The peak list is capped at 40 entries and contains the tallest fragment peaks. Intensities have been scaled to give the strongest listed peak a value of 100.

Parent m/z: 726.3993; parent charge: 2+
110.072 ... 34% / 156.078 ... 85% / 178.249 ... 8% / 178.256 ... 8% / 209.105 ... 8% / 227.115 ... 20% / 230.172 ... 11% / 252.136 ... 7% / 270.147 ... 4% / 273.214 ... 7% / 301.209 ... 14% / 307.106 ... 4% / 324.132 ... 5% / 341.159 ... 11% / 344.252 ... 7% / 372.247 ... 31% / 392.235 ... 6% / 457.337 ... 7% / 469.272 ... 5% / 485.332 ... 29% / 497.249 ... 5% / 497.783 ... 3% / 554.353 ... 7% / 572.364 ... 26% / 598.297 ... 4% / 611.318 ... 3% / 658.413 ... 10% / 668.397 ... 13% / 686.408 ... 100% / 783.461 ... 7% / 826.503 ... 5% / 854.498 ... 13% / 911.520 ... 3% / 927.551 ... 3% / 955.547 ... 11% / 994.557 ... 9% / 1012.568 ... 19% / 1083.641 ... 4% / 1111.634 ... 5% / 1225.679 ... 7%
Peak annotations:
y1 +H	156.078
y2 +A	227.115
y3 +N	341.159
y5 +GV	497.249
y6 +T	598.297
b1 +[+229.1629]-A	301.209
b2 +A	372.247
b3 +I	485.332
b4 +S	572.364
b5 +N	686.408
b6 +P	783.461
b7 +A	854.498
b8 +T	955.547
b9 +G	1012.568
b10 +V	1111.634
b11 +N	1225.679
y2-H2O	209.105
y3-NH3	324.132
b4-H2O	554.353
b5-H2O	668.397
b9-H2O	994.557
a1	273.214
a2	344.252
a3	457.337
a5	658.413
a7	826.503
a8	927.551
a10	1083.641
int PAT-H2O	252.136
int PAT	270.147
H immonium	110.072
whole tag	230.172
Peptide call: [+229.1629]-AAISNPATGVNAH
Confidence: firm, 99%
Next best: none
Formula: C59[13C]4H103N18[15N]O20; Mass error: +7.5 ppm; Explained intensity: 93%; Backbone bonds with an ion: 12 of 12; Cleavage: one end was not made by the enzyme; Stretches of unproven order: none

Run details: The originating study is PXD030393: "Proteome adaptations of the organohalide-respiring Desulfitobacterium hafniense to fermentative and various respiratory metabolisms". The sample analysed here came from Desulfitobacterium hafniense DCB-2. Recorded for this sample: strain: DCB-2; material: cells; extract: OFF-Gel peptide fraction; fraction: 10. The proteins were cleaved with trypsin. Fragmentation was carried out by HCD, with Orbitrap Fusion Lumos as the instrument.